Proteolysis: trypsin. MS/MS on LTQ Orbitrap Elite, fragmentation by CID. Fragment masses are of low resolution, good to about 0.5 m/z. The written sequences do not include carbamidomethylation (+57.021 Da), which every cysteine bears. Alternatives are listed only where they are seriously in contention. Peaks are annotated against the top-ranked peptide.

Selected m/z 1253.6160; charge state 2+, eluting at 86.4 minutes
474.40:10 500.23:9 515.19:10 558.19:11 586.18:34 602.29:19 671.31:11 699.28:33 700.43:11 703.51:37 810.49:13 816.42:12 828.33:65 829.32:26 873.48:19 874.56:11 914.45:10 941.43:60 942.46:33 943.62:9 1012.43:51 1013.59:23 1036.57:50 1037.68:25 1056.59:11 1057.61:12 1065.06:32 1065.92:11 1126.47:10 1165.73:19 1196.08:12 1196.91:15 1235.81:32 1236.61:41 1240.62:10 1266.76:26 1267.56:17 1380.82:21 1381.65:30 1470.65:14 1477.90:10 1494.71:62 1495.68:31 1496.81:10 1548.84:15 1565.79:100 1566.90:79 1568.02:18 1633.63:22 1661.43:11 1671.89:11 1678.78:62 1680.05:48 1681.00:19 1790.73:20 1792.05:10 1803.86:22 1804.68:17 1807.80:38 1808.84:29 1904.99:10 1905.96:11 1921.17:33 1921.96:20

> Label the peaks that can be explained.
y15 (1565.79); y15 M+1 (1566.90); b7 (828.33); y16 (1678.78); y14 (1494.71); b8 (941.43); b9 (1012.43); y10 (1036.57); y17 (1807.80); y7 (703.51); b5 (586.18); b8 M+1 (942.46); b6 (699.28); y18 (1921.17); y20++ (1065.06); y14 M+1 (1495.68); y17 M+1 (1808.84); y12 (1266.76); b7 M+1 (829.32); y10 M+1 (1037.68); b9 M+1 (1013.59); b14 (1633.63); b16 (1803.86); y13 (1380.82); y6 (602.29); y11 (1165.73); y9 (873.48); b16 M+1 (1804.68); y15-NH3 (1548.84); b13 (1470.65); y8 (816.42); y22++ (1196.08); y9 M+1 (874.56); a5 (558.19); a6 (671.31); b17 M+1 (1905.96); b6 M+1 (700.43); b10 (1126.47); b11 (1240.62); b17 (1904.99); b4 (515.19); y4 (474.40)

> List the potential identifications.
{"DFDHALEIANNTEYGLTGAVISR": 0.99}

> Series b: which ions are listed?
b4, b5, b6, b7, b8, b9, b10, b11, b13, b14, b16 and b17.

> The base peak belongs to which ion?
m/z 1565.79 is identified as y15, representing the last 15 residues (ANNTEYGLTGAVISR), charge 1+.

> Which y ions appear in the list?
y4, y6, y7, y8, y9, y10, y11, y12, y13, y14, y15, y16, y17, y18, y20 and y22.